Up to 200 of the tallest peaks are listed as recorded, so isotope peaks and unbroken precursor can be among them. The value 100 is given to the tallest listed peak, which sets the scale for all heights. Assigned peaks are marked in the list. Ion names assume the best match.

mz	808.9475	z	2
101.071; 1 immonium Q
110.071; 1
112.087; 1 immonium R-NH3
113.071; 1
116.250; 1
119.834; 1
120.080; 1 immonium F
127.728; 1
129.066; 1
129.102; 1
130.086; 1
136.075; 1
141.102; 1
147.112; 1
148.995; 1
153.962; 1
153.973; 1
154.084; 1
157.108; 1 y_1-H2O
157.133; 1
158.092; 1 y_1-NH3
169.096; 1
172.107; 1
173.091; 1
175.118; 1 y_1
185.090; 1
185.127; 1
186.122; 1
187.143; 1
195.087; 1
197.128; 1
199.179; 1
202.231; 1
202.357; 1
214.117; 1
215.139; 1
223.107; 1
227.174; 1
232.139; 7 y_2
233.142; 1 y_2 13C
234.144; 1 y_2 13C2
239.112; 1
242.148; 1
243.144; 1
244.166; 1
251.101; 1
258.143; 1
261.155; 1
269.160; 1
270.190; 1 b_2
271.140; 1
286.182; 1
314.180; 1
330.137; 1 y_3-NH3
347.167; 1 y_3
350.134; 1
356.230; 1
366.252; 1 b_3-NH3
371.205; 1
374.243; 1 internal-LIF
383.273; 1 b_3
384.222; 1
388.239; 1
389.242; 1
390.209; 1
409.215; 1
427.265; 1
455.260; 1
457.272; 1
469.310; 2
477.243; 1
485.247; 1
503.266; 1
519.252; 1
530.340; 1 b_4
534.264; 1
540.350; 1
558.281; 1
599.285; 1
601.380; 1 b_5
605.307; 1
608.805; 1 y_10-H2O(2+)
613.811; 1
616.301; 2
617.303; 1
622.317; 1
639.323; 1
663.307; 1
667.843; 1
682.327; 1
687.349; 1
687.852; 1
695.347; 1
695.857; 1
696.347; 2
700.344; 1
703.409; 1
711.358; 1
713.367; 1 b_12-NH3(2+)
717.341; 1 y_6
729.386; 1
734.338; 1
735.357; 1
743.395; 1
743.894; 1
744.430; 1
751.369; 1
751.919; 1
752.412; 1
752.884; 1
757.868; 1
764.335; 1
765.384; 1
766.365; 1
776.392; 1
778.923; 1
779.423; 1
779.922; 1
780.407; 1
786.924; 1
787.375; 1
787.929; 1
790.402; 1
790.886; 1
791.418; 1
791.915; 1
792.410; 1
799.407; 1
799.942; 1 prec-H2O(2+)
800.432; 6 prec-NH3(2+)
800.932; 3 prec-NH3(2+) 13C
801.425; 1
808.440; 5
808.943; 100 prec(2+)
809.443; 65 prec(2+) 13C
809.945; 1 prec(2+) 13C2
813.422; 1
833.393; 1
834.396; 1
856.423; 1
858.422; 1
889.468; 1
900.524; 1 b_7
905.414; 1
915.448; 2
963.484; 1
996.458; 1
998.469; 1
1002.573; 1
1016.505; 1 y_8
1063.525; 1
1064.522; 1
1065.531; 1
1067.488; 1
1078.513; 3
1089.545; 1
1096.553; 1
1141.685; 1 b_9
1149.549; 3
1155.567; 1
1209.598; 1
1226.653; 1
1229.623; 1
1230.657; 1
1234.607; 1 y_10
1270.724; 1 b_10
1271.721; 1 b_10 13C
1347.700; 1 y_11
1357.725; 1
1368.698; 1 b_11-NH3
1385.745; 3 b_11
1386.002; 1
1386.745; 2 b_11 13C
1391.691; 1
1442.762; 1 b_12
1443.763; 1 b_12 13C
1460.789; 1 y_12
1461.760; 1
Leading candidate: RLIFAGK(gg)QLEDGR (0.99)
Modifications: a diglycine remnant of ubiquitin on K7; Formula: C70H117N23O21; Mass error: +0.6 ppm; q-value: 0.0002

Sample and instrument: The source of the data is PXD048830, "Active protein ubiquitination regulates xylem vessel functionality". The sample was obtained from Arabidopsis thaliana. Sample details: material: seedling; treatment: dexamethasone (DEX); dose: 10 uM; time: 6 h; medium: Murashige and Skoog medium; extract: ubiquitin remnant (K-ε-GG) peptide immunoprecipitation. Cleaved with trypsin. MS/MS on Q Exactive Plus, fragmentation by HCD.